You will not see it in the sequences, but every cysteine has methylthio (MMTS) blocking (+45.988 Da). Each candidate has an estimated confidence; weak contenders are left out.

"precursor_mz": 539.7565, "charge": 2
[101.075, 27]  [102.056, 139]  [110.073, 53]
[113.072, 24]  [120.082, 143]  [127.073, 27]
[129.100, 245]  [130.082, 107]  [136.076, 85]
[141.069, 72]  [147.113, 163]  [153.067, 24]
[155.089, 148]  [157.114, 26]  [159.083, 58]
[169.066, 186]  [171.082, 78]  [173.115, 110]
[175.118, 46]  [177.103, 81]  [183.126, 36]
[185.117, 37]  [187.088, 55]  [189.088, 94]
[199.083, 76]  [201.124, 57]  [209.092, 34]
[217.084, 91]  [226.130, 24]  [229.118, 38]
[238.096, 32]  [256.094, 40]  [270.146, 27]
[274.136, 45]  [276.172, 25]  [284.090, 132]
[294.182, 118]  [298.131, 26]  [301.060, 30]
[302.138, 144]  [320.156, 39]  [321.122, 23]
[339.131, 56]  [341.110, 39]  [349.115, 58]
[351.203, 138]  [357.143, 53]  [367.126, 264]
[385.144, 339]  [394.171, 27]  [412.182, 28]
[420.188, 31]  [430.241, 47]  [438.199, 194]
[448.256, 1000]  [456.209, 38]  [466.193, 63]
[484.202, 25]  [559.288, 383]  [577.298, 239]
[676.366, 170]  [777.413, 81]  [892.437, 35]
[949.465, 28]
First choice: EGDTVEPGFK [very strong]
Formula: C47H71N11O18
Theoretical neutral mass: 1077.4979 Da
Order not fixed by the main ion series: none
Explained peaks:
102.056 → a1
120.082 → imm(F)
147.113 → y1
201.124 → int(TV)
229.118 → int(VE)
276.172 → y2-H2O
284.090 → b3-H2O
294.182 → y2
351.203 → y3
448.256 → y4
484.202 → b5-H2O
559.288 → y5-H2O
577.298 → y5
676.366 → y6
777.413 → y7
892.437 → y8
949.465 → y9

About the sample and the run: The sample was sourced from Solanum tuberosum. Sample details: material: tuber tissue. enzyme=trypsin. Mass spectrometer: Q Exactive.